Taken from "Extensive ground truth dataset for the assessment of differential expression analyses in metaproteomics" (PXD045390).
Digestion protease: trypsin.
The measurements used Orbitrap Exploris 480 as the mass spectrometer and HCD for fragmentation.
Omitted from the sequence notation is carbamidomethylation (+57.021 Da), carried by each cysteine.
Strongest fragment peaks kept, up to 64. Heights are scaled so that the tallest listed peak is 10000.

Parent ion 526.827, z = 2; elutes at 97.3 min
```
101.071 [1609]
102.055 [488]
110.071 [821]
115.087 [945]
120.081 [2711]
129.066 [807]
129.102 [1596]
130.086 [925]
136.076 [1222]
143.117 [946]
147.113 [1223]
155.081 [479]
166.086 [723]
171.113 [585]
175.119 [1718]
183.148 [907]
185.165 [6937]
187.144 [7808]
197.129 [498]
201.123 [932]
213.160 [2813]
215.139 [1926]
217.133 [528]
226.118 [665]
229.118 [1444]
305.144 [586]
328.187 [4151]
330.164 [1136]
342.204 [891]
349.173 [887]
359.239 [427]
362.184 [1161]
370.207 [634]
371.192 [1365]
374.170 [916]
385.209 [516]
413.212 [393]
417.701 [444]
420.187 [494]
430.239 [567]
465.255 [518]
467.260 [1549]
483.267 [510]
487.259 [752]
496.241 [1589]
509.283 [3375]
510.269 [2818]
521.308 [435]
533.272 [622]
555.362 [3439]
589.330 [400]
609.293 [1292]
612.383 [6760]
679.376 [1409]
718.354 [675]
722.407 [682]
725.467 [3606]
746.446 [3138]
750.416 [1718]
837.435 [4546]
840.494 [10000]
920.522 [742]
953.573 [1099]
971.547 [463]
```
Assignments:
ion	m/z
y1	175.119
a2	185.165
b2	213.160
b3	328.187
LDL internal	342.204
y3	359.239
y5	555.362
y6	612.383
y7	725.467
y8	840.494
y9	953.573
Putative IDs:
- VLDLGPVAIR - 0.50
- VLDIGPVAIR - 0.50
Leucine and isoleucine cannot be told apart here.
Neutral mass: 1051.639 Da
Likely co-fragmented peptide: AGAYGIQGLAGTFVQK [z=3] - b2 129.066, y1 147.113, b5 420.187, y4 521.308, b6 533.272, y6 679.376, b8 718.354, y7 750.416, y9 920.522